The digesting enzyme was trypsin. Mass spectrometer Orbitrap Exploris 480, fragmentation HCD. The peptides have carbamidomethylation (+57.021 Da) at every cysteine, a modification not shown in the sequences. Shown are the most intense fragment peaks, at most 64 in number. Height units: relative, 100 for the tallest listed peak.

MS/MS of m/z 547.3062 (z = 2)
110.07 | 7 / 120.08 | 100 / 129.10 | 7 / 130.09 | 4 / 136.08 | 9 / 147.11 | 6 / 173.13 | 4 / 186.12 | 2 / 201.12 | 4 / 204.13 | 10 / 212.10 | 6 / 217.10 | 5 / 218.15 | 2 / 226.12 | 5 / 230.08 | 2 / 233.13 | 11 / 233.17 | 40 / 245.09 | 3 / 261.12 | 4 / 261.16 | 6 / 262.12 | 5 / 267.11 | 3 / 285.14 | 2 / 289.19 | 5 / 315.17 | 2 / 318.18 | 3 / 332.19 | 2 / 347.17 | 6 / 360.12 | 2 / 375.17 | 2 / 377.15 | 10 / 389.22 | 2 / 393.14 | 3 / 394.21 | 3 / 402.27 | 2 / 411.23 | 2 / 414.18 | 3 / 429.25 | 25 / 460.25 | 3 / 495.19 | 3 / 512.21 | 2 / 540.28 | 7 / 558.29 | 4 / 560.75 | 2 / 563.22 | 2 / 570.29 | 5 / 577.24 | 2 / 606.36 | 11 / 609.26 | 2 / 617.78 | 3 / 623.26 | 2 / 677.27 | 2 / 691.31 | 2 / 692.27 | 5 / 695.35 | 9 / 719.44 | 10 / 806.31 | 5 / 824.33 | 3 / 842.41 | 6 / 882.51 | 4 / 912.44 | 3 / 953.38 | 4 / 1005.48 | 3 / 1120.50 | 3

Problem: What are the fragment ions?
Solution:
mz,ion
147.11,y1 +K
218.15,y2 +A
289.19,y3 +A
402.27,y4 +I
606.36,y6 +GF
719.44,y7 +L
882.51,y8 +Y
212.10,b3 +GGP
375.17,b4 +Y
129.10,y1-H2O
130.09,y1-NH3
201.12,y2-NH3
347.17,a4
318.18,int LGF
389.22,int GFIA
120.08,Imm-F
136.08,Imm-Y

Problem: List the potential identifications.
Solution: {"GGPYLGFIAAK": "very high, 99%"}

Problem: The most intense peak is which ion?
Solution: That peak, m/z 120.08, is Imm-F: the immonium ion of phenylalanine.

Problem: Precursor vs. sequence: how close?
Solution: Expected m/z 547.3057; deviation +1.0 ppm.